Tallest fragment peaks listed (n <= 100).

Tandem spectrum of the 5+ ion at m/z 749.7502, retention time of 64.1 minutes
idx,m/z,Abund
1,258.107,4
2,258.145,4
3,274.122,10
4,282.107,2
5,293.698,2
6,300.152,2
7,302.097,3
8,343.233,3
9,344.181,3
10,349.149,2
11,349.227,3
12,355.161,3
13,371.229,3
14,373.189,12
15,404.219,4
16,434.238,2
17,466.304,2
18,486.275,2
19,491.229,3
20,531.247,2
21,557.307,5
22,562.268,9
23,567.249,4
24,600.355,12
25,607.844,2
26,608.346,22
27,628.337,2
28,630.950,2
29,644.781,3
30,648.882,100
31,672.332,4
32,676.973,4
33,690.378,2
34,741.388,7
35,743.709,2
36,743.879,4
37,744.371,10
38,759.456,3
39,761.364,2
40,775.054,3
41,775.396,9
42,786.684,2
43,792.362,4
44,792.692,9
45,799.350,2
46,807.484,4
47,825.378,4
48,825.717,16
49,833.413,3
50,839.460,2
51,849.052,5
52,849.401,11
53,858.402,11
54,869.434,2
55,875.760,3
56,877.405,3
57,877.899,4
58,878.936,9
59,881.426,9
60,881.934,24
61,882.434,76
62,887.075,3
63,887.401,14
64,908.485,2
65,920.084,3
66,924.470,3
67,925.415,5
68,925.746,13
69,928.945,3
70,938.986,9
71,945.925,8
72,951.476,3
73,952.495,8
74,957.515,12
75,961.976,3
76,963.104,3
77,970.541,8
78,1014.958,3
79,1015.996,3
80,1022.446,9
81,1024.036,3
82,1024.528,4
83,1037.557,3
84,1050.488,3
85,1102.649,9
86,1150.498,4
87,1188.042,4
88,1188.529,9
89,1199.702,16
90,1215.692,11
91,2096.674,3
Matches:
#1 C(cam)IVLADADLDNAVEFAHHGVFYHQGQC(cam)C(cam)IAASR - 99%
Modifications: carbamidomethylation on C1, carbamidomethylation on C27 and carbamidomethylation on C28
Elemental formula: C161H242N48O50S3
Calculated mass: 3743.7032 Da
Error: +3.1 ppm
Explained intensity: 20%
Organism: Homo sapiens
Measured neutral mass: 3743.715 Da
Order not shown by the fragments: C1-I2, A7-D8, E14-H17, G19-V20, F21-H23, G25-I29, A30-R33
Assignments: 404.219 y4 | 1022.446 y9 | 1150.498 y10 | 799.350 y13^2 | 877.405 y15^2 | 945.925 y16^2 | 630.950 y16^3 | 1188.042 y20^2 | 792.362 y20^3 | 825.378 y21^3 | 849.052 y22^3 | 887.075 y23^3 | 925.415 y24^3 | 963.104 y25^3 | 274.122 b2 | 373.189 b3 | 486.275 b4 | 557.307 b5 | 672.332 b6 | 858.402 b8 | 567.249 y10-17^2 | 792.692 y20^3 iso1 | 877.899 y15^2 iso1 | 925.746 y24^3 iso1

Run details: Sample origin: Homo sapiens. Fragmentation method: HCD.